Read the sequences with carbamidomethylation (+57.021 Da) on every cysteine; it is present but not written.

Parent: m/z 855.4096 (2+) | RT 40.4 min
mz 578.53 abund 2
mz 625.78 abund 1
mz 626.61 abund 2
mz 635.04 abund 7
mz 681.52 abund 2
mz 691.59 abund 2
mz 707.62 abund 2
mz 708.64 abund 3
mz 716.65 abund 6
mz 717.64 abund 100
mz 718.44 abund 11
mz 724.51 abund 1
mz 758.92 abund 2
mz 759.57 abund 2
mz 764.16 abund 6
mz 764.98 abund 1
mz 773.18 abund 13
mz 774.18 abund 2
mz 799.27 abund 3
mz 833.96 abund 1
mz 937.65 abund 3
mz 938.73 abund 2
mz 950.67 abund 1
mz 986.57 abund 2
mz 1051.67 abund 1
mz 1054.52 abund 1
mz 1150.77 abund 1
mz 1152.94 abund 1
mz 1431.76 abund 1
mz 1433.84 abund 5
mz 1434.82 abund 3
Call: IYPGENVGRGGDDTLF
Est. probability: 90%
Chemical formula: C75H112N20O26
Mass error: -0.6 ppm
Matched intensity: 74%
Cleavages seen: 6 of 15
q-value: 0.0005
Source protein: Large ribosomal subunit protein bL27 (rpmA, P05657)
Protein positions: 53-68
Protein's organism: Bacillus subtilis
Observed mass: 1708.805 Da
Termini: one end was not made by the enzyme
Residues the ladder does not order: P3-V7, G8-R9, G10-T14
Assignments:
724.51 → y7
937.65 → y9
1433.84 → y14
717.64 → y14^2
799.27 → y15^2
986.57 → b9
1431.76 → b14
716.65 → b14^2
773.18 → b15^2
708.64 → y14-18^2
938.73 → y9+i
1434.82 → y14+i

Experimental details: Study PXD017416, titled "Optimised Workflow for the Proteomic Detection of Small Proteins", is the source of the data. Organism of origin: Bacillus subtilis subsp. subtilis str. 168. Cells sonicated; optional small-protein enrichment on 8.5 nm pore styrene-divinylbenzene resin; TCEP/iodoacetamide; digestion with trypsin, Lys-C or Arg-C (RapiGest in main experiment); C18 tips; nanoLC C18 20 cm; top20 CID on Orbitrap Elite or top10 HCD on Q Exactive. Recorded for this sample: strain: 168 trp+; material: cells (intracellular proteins); extract: Lys-C digest; method: LTQ Orbitrap Elite, CID. Peptides were produced with trypsin as the protease. Fragmentation mode: CID. The fragment scans are low resolution (about ±0.5 m/z).